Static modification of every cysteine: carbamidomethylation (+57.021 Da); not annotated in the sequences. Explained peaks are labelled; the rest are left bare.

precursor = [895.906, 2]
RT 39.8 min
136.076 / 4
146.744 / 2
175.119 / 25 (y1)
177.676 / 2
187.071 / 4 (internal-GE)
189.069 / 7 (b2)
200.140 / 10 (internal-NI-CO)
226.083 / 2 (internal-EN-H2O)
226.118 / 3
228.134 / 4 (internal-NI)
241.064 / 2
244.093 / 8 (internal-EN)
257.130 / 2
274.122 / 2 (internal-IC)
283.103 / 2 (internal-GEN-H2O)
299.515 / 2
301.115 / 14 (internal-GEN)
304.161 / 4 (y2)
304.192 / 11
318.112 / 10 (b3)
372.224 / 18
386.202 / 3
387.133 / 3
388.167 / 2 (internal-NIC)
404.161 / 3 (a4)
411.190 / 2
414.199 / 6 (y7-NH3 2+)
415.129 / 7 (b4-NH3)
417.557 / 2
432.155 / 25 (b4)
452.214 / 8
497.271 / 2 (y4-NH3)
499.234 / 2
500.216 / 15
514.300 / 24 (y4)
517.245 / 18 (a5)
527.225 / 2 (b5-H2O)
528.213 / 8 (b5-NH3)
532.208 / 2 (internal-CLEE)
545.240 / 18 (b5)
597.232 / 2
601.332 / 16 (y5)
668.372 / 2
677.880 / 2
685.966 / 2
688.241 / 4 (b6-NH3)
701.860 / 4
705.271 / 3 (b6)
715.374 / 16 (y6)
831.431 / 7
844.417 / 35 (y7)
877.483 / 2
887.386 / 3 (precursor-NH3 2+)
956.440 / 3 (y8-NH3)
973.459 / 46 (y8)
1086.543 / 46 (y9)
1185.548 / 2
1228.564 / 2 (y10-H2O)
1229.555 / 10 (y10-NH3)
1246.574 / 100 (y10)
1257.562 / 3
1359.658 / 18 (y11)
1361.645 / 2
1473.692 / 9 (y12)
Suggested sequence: MGENICLEENSPIER (confidence 99%)
Chemical formula: C72H119N21O28S2
Bond coverage: 12 of 14
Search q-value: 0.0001
From protein: Slr1063 protein (slr1063, P72899)
Location: 135-149
Residues the ladder does not order: M1-G2, P12-I13

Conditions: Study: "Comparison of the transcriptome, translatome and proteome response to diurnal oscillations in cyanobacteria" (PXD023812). The sample was taken from Synechocystis sp. PCC 6803 substr. GT-I. The protein sample was treated with trypsin for digestion. The instrument was Q Exactive HF, and the fragmentation method was HCD.